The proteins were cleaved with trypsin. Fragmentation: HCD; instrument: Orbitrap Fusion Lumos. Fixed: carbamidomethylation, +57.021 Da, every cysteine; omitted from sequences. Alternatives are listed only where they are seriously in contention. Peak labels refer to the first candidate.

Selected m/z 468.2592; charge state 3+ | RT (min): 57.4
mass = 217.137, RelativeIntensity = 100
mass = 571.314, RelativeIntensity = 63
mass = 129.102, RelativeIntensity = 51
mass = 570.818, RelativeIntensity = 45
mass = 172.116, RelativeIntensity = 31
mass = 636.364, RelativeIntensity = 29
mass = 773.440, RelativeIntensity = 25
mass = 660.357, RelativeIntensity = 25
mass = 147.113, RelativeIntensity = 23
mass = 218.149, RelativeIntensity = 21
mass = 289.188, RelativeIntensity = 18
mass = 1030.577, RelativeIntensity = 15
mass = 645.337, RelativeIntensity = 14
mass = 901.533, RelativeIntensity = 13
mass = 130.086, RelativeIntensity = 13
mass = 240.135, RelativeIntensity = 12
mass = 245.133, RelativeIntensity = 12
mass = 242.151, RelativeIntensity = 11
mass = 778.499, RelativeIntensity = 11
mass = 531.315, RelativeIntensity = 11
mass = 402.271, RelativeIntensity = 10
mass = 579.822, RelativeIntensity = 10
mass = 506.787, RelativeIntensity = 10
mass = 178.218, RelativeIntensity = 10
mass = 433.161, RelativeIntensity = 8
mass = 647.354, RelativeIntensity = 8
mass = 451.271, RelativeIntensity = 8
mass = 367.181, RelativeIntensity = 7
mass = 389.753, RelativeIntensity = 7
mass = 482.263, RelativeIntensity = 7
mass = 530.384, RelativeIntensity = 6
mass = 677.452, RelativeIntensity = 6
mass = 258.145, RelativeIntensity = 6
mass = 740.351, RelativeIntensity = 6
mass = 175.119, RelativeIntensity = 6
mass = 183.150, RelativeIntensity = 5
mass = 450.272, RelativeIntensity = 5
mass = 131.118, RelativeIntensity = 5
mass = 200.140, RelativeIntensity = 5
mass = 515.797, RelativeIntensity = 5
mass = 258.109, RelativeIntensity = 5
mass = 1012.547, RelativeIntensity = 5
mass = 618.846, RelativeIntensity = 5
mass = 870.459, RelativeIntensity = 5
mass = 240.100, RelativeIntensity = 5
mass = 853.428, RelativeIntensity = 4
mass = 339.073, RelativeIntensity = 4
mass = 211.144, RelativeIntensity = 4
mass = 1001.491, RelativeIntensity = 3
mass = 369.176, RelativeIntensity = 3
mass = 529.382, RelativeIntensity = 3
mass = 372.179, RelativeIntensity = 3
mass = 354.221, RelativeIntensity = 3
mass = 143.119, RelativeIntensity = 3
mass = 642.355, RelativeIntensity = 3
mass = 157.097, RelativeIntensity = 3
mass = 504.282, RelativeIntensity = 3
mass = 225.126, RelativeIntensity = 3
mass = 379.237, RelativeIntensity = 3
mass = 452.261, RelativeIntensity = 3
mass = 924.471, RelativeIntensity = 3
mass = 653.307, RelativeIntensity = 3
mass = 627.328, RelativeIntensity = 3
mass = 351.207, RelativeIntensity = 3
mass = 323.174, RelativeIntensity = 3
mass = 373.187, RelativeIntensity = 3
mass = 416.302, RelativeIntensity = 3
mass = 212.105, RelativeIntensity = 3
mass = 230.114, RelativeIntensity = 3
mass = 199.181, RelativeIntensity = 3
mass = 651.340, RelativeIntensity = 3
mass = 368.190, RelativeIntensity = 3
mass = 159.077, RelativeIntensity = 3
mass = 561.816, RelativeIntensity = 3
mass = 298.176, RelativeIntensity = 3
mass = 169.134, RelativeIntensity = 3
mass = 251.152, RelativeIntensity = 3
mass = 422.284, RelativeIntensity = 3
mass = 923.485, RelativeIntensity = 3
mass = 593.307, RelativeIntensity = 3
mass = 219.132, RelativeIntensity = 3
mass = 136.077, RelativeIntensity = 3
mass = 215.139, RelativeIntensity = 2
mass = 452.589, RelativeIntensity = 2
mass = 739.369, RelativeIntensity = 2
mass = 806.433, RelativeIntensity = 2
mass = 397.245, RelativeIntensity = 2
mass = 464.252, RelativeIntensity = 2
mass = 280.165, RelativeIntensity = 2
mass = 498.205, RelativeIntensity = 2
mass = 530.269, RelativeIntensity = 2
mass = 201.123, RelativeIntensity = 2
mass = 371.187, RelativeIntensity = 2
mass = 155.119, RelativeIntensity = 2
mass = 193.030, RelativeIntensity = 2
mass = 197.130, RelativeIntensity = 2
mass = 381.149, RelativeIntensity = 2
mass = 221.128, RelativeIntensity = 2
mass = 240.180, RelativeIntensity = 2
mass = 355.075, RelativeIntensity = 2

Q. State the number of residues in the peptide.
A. The peptide has 12 residues.

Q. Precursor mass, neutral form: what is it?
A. Evaluating 3 × (m/z − 1.00728) gives 1401.756 Da.

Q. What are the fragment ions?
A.
y1-H2O: 129.102
y1-NH3: 130.086
y1: 147.113
y2-H2O: 200.140
y2-NH3: 201.123
a2: 217.137
y2: 218.149
internal-QE-CO: 230.114
internal-QE-H2O: 240.100
internal-EK-H2O: 240.135
internal-LQ: 242.151
b2: 245.133
internal-QE: 258.109
internal-EK: 258.145
y3: 289.188
internal-IEE: 372.179
b3: 373.187
y4: 402.271
y8++: 451.271
y9-H2O++: 506.787
y9++: 515.797
y5: 531.315
y10-H2O++: 570.818
y10-NH3++: 571.314
y10++: 579.822
b10++: 593.307
y11++: 636.364
y6: 660.357
y7: 773.440
y8: 901.533
b8: 1001.491
y9: 1030.577

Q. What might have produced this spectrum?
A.
* MLQEKIEEIAAK (prob. 99%)

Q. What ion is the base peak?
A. For m/z 217.137, the assignment is a2: the first 2 residues (ML), charge 1+, minus CO.

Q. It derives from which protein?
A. Complement C5 (C5, F7GHV1), residues 678 to 689.

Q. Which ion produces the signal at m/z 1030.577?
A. mz=1030.577; ion=y9; description=the last 9 residues (EKIEEIAAK), charge 1+